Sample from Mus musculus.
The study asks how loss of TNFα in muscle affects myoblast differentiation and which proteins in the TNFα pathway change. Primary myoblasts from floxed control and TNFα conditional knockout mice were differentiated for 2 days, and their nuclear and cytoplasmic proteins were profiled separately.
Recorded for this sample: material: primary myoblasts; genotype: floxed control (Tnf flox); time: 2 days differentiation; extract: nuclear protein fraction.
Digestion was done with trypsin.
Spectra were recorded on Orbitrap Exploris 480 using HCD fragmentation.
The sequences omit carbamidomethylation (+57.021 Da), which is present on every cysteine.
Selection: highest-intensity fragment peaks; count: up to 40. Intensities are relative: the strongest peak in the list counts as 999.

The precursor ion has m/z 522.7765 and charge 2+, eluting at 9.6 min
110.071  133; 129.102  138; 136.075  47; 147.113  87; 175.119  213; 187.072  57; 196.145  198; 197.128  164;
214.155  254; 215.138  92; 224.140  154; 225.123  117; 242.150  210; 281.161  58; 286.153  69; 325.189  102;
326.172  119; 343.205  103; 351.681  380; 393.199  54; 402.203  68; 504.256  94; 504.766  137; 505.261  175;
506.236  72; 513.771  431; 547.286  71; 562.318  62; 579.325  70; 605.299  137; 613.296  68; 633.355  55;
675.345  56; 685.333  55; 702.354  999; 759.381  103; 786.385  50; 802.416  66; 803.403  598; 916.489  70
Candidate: QLTPTNTNR (prob. 0.99)
Modified residues: none; Calculated mass: 1043.5360 Da; Precursor error: +2.4 ppm; Share of listed intensity explained: 70%; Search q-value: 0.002; Protein match: Sorting nexin-9 (Snx9, Q91VH2); Location: 273-281; Taxon: Mus musculus; Observed mass: 1043.538 Da; Order not shown by the fragments: N6-N8
What each peak is: 702.354: y6, 803.403: y7, 513.771: precursor-H2O^2+, 351.681: y6^2+, 214.155: a2, 175.119: y1, 242.150: b2, 197.128: int LT-H2O, 224.140: b2-H2O, 605.299: y5, 326.172: b3-NH3, 225.123: b2-NH3, 325.189: b3-H2O, 504.256: y4, 215.138: int LT, 916.489: y8, 402.203: y7^2+, 685.333: y6-NH3, 393.199: y7-H2O^2+